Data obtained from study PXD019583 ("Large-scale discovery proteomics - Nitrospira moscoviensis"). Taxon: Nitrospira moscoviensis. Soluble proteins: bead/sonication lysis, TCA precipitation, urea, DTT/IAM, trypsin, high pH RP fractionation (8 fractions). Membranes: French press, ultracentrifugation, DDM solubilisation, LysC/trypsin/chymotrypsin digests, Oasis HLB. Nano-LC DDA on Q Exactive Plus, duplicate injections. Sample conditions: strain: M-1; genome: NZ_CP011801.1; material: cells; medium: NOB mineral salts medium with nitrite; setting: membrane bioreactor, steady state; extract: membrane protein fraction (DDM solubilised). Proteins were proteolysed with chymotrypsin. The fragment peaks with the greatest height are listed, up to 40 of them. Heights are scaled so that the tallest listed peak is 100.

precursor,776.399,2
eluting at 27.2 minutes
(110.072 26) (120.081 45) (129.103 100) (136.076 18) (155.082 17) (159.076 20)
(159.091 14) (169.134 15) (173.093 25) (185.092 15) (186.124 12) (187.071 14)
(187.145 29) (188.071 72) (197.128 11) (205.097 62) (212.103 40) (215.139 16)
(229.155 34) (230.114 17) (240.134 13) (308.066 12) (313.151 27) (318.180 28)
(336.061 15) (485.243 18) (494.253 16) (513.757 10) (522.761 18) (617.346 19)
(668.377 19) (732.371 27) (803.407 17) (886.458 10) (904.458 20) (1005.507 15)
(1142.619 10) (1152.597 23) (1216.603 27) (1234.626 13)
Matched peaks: 205.097 [y1], 318.180 [y2], 617.346 [b5], 732.371 [b6], 803.407 [b7], 904.458 [b8], 1005.507 [b9], 1234.626 [b12], 185.092 [b2-CH4SO], 668.377 [b6-CH4SO], 886.458 [b8-H2O], 494.253 [b9-H2O^2], 522.761 [b10-H2O^2], 1216.603 [b12-H2O], 212.103 [TGA-H2O internal], 230.114 [TGA internal], 159.091 [imm. W]
Shortlist:
* TM[Oxidation]RLVDATTGATIW (confident, 99%)
Theoretical neutral mass: 1550.7763 Da | Bonds covered: 7 of 13 | Organism: Nitrospira moscoviensis | Measured neutral mass: 1550.783 Da | Order taken from the database: T1-V5, G10-T12